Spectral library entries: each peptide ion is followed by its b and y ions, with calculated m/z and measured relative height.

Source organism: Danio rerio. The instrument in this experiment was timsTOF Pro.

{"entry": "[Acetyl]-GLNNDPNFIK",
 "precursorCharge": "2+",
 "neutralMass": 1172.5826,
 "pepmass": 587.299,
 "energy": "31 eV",
 "peak_list": {"441.209": [27, "b4"],"521.308": [36, "y4"],"556.236": [30, "b5"],"618.361": [100, "y5"],"733.388": [42, "y6"],"847.431": [28, "y7"],"961.474": [19, "y8"]}}

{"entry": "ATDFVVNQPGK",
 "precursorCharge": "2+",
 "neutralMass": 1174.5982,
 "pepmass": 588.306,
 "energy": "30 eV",
 "peak_list": {"288.119": [11, "b3"],"301.187": [26, "y3"],"429.246": [11, "y4"],"435.187": [19, "b4"],"534.256": [33, "b5"],"543.289": [67, "y5"],"633.324": [5, "b6"],"642.357": [100, "y6"],"741.425": [65, "y7"],"747.367": [11, "b7"],"875.426": [2, "b8"],"888.494": [39, "y8"],"1003.521": [20, "y9"],"1104.568": [5, "y10"]}}

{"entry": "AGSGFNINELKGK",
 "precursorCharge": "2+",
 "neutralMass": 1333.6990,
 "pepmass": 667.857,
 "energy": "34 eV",
 "peak_list": {"204.134": [39, "y2"],"273.119": [58, "b4"],"332.229": [100, "y3"],"420.188": [71, "b5"],"445.313": [52, "y4"],"534.231": [53, "b6"],"574.356": [58, "y5"],"647.315": [63, "b7"],"688.399": [60, "y6"],"761.358": [32, "b8"],"801.483": [23, "y7"],"890.400": [25, "b9"],"915.526": [20, "y8"],"1003.484": [58, "b10"],"1119.616": [56, "y10"]}}

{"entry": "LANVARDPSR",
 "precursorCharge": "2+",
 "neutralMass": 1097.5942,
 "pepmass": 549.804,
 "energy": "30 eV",
 "peak_list": {"262.151": [7, "y2"],"299.171": [11, "b3"],"359.204": [100, "y3"],"398.240": [4, "b4"],"469.277": [2, "b5"],"474.231": [6, "y4"],"625.378": [10, "b6"],"630.332": [4, "y5"],"701.369": [2, "y6"],"740.405": [29, "b7"],"837.458": [6, "b8"],"914.480": [3, "y8"],"924.490": [5, "b9"],"985.517": [3, "y9"]}}

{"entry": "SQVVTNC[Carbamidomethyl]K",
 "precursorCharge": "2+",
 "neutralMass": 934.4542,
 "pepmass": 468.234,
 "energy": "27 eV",
 "peak_list": {"216.098": [28, "b2"],"307.143": [28, "y2"],"315.166": [26, "b3"],"414.235": [63, "b4"],"421.186": [41, "y3"],"522.234": [91, "y4"],"621.302": [43, "y5"],"720.371": [100, "y6"],"789.356": [9, "b7"]}}

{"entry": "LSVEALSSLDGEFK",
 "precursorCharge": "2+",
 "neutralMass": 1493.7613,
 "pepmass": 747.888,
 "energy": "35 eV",
 "peak_list": {"201.123": [13, "b2"],"294.181": [28, "y2"],"300.192": [18, "b3"],"423.224": [4, "y3"],"429.234": [55, "b4"],"480.245": [24, "y4"],"500.271": [72, "b5"],"595.272": [23, "y5"],"613.356": [11, "b6"],"700.388": [8, "b7"],"708.356": [28, "y6"],"787.420": [4, "b8"],"795.388": [58, "y7"],"882.420": [100, "y8"],"900.504": [4, "b9"],"995.504": [21, "y9"],"1015.531": [8, "b10"],"1066.542": [55, "y10"],"1195.584": [4, "y11"],"1201.595": [11, "b12"],"1294.652": [17, "y12"],"1381.685": [4, "y13"]}}

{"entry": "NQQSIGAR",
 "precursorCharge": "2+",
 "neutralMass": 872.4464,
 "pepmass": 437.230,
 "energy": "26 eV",
 "peak_list": {"243.109": [66, "b2"],"246.156": [57, "y2"],"303.178": [100, "y3"],"371.167": [30, "b3"],"416.262": [46, "y4"],"458.199": [48, "b4"],"503.294": [75, "y5"],"631.352": [90, "y6"],"759.411": [79, "y7"]}}

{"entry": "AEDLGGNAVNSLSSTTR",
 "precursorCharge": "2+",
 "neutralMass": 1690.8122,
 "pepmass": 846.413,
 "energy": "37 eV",
 "peak_list": {"276.167": [16, "y2"],"316.114": [100, "b3"],"377.214": [24, "y3"],"429.198": [54, "b4"],"464.246": [27, "y4"],"486.219": [21, "b5"],"543.241": [11, "b6"],"551.278": [41, "y5"],"657.284": [29, "b7"],"664.362": [34, "y6"],"728.321": [7, "b8"],"751.394": [32, "y7"],"827.389": [6, "b9"],"865.437": [21, "y8"],"941.432": [29, "b10"],"964.506": [24, "y9"],"1035.543": [6, "y10"],"1149.586": [14, "y11"],"1206.607": [8, "y12"],"1263.629": [6, "y13"],"1491.740": [5, "y15"]}}

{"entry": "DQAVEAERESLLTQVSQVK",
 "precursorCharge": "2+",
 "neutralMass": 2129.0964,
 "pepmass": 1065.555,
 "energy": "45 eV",
 "peak_list": {"315.130": [98, "b3"],"374.240": [86, "y3"],"414.198": [100, "b4"],"461.272": [80, "y4"],"560.340": [18, "y5"],"614.278": [52, "b6"],"688.399": [24, "y6"],"789.446": [68, "y7"],"1115.496": [22, "b10"],"1228.580": [24, "b11"],"1442.712": [18, "b13"],"1570.771": [18, "b14"]}}

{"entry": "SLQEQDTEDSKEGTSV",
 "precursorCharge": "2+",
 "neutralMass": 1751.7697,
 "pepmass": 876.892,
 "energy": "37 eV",
 "peak_list": {"205.118": [47, "y2"],"306.166": [47, "y3"],"329.182": [56, "b3"],"363.187": [33, "y4"],"458.225": [51, "b4"],"492.230": [62, "y5"],"586.283": [100, "b5"],"620.325": [62, "y6"],"701.310": [76, "b6"],"707.357": [87, "y7"],"802.358": [54, "b7"],"822.384": [38, "y8"],"931.400": [38, "b8"],"951.427": [9, "y9"],"1046.427": [10, "b9"],"1052.474": [33, "y10"],"1133.459": [17, "b10"],"1167.501": [26, "y11"],"1295.560": [21, "y12"],"1424.602": [21, "y13"]}}

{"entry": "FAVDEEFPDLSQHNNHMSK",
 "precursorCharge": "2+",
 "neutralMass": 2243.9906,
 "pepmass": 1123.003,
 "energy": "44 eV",
 "peak_list": {"219.113": [56, "b2"],"318.181": [51, "b3"],"365.185": [80, "y3"],"502.244": [42, "y4"],"562.251": [93, "b5"],"691.293": [38, "b6"],"730.330": [60, "y6"],"838.362": [100, "b7"],"867.389": [73, "y7"],"935.415": [38, "b8"],"995.448": [40, "y8"],"1050.442": [42, "b9"],"1082.480": [44, "y9"],"1163.526": [42, "b10"],"1195.564": [16, "y10"],"1515.675": [16, "b13"]}}